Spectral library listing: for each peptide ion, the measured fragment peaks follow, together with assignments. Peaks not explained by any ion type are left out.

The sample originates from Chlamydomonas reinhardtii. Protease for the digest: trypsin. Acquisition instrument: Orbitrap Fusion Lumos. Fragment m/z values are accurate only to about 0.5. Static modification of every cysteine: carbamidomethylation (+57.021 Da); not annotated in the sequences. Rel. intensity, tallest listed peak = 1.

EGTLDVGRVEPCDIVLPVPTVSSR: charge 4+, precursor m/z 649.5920
646.34/1.000 y6
842.43/0.627 y8
373.19/0.569 y7^2 or a4
647.35/0.401 y6 M+1
1056.52/0.338 b10
843.47/0.334 y8 M+1
169.12/0.327 b2-H2O
549.26/0.232 y5
1038.55/0.224 b10-H2O
323.70/0.209 y6^2
1057.55/0.193 b10 M+1
187.09/0.182 b2
927.49/0.180 b9
448.18/0.167 y4
629.28/0.156 y6-NH3
628.29/0.146 y6-H2O
498.17/0.133 b5-H2O
270.18/0.128 b3-H2O
175.11/0.124 y1
714.81/0.124 b13^2
1428.69/0.123 b13
955.55/0.117 y9
288.08/0.106 b3
349.16/0.100 y3
550.23/0.098 y5 M+1
771.44/0.098 b14^2
1429.72/0.093 b13 M+1
597.27/0.091 b6-H2O
810.42/0.088 b8-H2O
899.45/0.088 a9
383.24/0.082 b4-H2O
Assignment confidence: firm, 99%

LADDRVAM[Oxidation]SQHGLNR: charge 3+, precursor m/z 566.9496
459.28/1.000 y4
596.31/0.693 y5
157.09/0.384 a2 or y1-H2O
460.16/0.341 y4 M+1
298.66/0.304 y5^2
741.35/0.239 b7
597.34/0.216 y5 M+1
561.22/0.198 precursor-H2O^3
185.22/0.178 b2
175.04/0.173 y1
515.23/0.169 y9^2
442.19/0.153 y4-NH3
707.38/0.133 y6-NH3
1103.44/0.128 b10
402.23/0.125 y3
272.18/0.115 a3 or y2-NH3
793.40/0.106 y14^2 or y7-H2O
811.37/0.104 y7
Assignment confidence: firm, 99%

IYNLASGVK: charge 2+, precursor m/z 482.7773
136.15/1.000 imm Y
688.48/0.504 y7
147.12/0.356 y1
249.16/0.311 a2
461.27/0.310 y5
390.23/0.289 y4
129.08/0.268 y1-H2O
574.38/0.257 y6
391.17/0.200 b3
851.48/0.175 y8
303.29/0.158 y3
277.23/0.138 b2
Assignment confidence: firm, 99%

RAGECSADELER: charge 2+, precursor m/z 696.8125
175.09/1.000 y1
847.33/0.981 b8
546.27/0.810 y4
976.42/0.808 b9
129.12/0.537 a1
417.19/0.404 y3
1218.51/0.385 b11
979.40/0.381 y8
1236.48/0.370 y11
959.42/0.358 b9-NH3
661.29/0.354 y5 or b6
574.24/0.314 b5
687.73/0.262 precursor-H2O^2
732.39/0.249 y6
1165.53/0.246 y10
644.31/0.239 y5-NH3 or b6-NH3
1219.41/0.229 b11 M+1
977.26/0.207 b9 M+1
268.19/0.206 b3-NH3
414.15/0.206 b4
157.04/0.196 y1-H2O
397.21/0.193 b4-NH3
830.40/0.182 b8-NH3
819.39/0.181 y7
1072.45/0.169 b10-NH3
547.18/0.168 y4 M+1
1237.56/0.166 y11 M+1
Assignment confidence: firm, 99%

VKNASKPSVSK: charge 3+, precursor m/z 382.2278
129.12/1.000 y1-H2O
517.25/0.173 y5
147.01/0.145 y1
234.16/0.124 y2
216.14/0.109 y2-H2O or y6^3
251.07/0.100 b5^2
518.36/0.054 y5 M+1
Assignment confidence: good, 95%

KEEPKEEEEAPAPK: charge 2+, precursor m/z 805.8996
244.22/1.000 y2
226.15/0.372 y2-H2O
1224.61/0.340 y11
483.32/0.309 y5
1199.54/0.291 b10
387.17/0.251 b3
412.22/0.249 y4
1367.69/0.233 b12
981.45/0.212 b8-H2O or y9-H2O
612.40/0.191 y6 or b5
1368.70/0.182 b12 M+1
147.15/0.166 y1
999.48/0.150 y9 or b8
369.21/0.142 b3-H2O
723.42/0.139 b6-H2O or y7-H2O
466.22/0.133 b4-H2O
741.38/0.131 b6 or y7
1128.47/0.128 b9
1200.50/0.119 b10 M+1
Assignment confidence: firm, 99%